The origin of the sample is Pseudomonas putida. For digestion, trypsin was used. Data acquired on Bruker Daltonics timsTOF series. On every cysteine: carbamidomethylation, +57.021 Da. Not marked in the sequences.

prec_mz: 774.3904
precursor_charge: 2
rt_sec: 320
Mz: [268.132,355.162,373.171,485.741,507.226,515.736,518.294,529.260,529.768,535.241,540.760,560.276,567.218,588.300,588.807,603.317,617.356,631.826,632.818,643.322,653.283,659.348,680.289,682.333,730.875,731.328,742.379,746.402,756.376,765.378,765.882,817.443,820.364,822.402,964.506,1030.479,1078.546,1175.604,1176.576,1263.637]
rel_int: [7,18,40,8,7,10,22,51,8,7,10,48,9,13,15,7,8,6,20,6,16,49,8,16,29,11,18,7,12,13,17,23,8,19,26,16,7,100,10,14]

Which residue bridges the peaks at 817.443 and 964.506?
The peaks are 147.063 apart, matching phenylalanine (F) with residue mass 147.068.

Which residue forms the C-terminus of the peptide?
Lysine [K].

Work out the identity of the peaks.
ion	m/z
y5	518.29
y6	617.36
y7	746.40
y8	817.44
y9	964.51
y10	1078.55
y11	1175.60
y11 2+	588.30
y12 2+	631.83
y13 2+	682.33
y14 2+	730.88
b4	373.17
b7	731.33
b10	1030.48
b3-H2O	268.13
b4-H2O	355.16
prec-H2O 2+	765.38
prec-NH3 2+	765.88
y11 2+ isotope	588.81

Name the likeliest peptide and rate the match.
SPTSPNFAEVGQSVK
Match confidence: very strong
Could also be: none found